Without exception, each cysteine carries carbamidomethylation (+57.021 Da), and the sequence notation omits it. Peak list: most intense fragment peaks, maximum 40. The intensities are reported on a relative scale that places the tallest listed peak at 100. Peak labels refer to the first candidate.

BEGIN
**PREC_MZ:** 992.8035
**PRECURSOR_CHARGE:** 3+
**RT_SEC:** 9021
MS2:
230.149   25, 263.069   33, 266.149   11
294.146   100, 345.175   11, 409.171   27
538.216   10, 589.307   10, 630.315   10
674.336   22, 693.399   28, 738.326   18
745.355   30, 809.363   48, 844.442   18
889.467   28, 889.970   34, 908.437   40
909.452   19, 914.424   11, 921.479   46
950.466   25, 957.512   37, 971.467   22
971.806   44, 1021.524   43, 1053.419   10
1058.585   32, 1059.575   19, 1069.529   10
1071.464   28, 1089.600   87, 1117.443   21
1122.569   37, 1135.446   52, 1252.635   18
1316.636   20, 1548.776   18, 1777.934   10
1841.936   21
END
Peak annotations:
- y2-CH4SO, 230.149
- b2, 263.069
- int APP, 266.149
- y2, 294.146
- y3-CH4SO, 345.175
- y3, 409.171
- y4, 538.216
- y11^2, 630.315
- y6-CH4SO, 674.336
- y6, 738.326
- y7, 809.363
- y8-CH4SO, 844.442
- y17-CH4SO^2, 889.467
- y17-CH4SO^2 M+1, 889.970
- y8, 908.437
- y17^2, 921.479
- p-CH4SO^3, 971.467
- p-CH4SO^3 M+1, 971.806
- y9, 1021.524
- b10-H2O, 1117.443
- y10, 1122.569
- b10, 1135.446
- y12, 1316.636
- y17-CH4SO, 1777.934
- y17, 1841.936
Likeliest peptide: DM[Oxidation]QGTEEEKAPPALFGHTLVASLEDM[Oxidation]K
P(correct): 0.90
Molecular formula: C127H202N32O46S2
Calculated monoisotopic mass: 2975.3892 Da
Error: -0.2 ppm
Matched intensity: 66%
Cleavages seen: 12 of 26
Measured neutral mass: 2975.389 Da
Order not fixed by the main ion series: D1-M2, Q3-A10, P11-F15, S22-L23, M26-K27

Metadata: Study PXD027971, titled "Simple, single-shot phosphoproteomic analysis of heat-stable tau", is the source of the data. The study's record names Macaca mulatta and Rattus norvegicus. Recorded for this sample: material: dorsolateral prefrontal cortex; time: 15.5 years of age; age group: young; extract: heat-stable fraction, total lysate (unenriched). For digestion, trypsin was used. The mass spectrometer used for acquisition was Q Exactive.